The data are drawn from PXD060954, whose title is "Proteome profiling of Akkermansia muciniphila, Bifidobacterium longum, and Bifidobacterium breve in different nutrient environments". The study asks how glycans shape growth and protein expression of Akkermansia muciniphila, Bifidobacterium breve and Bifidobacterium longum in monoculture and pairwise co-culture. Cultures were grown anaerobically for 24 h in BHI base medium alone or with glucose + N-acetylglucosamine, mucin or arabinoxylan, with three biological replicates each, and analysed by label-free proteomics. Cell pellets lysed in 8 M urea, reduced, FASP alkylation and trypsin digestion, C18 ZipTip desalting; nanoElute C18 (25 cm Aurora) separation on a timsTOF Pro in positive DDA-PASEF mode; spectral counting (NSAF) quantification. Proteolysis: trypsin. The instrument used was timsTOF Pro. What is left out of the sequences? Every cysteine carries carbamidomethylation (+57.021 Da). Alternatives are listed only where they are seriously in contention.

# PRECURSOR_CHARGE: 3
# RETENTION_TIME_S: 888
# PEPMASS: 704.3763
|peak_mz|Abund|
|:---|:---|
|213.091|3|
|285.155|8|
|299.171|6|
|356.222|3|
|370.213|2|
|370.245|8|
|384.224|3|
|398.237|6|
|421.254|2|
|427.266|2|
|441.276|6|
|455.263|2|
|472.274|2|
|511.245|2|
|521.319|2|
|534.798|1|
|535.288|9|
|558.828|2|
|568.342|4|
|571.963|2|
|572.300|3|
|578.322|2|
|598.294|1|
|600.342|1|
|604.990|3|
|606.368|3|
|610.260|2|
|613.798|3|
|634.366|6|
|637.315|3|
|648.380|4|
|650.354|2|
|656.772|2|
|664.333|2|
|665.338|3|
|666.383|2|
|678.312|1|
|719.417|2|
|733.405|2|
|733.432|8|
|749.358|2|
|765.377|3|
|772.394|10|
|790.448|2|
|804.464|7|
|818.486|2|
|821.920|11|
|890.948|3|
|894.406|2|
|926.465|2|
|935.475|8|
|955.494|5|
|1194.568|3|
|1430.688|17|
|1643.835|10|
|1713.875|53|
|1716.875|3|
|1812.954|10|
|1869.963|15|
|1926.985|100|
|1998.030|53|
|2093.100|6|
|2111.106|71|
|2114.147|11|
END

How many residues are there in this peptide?
A total of 21 residues.

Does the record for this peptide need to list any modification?
Nope.

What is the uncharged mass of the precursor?
A neutral mass of 2110.107 Da follows from (m/z − 1.00728) × 3.

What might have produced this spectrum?
LAGGVAVIHVGAATETEMKEK
ID confidence: 0.99

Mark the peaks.
535.29 is y4; 664.33 is y5; 765.38 is y6; 1194.57 is y11; 1430.69 is y13; 772.39 is y14^2; 821.92 is y15^2; 1713.88 is y16; 1812.95 is y17; 1869.96 is y18; 935.48 is y18^2; 1926.99 is y19; 1998.03 is y20; 299.17 is b4; 398.24 is b5; 568.34 is b7; 818.49 is b9; 558.83 is b13^2; 955.49 is y19-NH3^2; 600.34 is b14-H2O^2; 370.25 is a5; 2111.11 is parent; 285.16 is int(AGGV); 421.25 is int(AVIH)

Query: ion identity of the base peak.
mz=1926.985; ion=y19; description=the last 19 residues (GGVAVIHVGAATETEMKEK), charge 1+

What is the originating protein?
Chaperonin GroEL (groEL, B2UKV8), residues 371 to 391.

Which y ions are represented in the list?
y4, y5, y6, y11, y13, y14, y15, y16, y17, y18, y19 and y20.

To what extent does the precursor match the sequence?
Theoretical m/z 704.3770; mass error -1.0 ppm.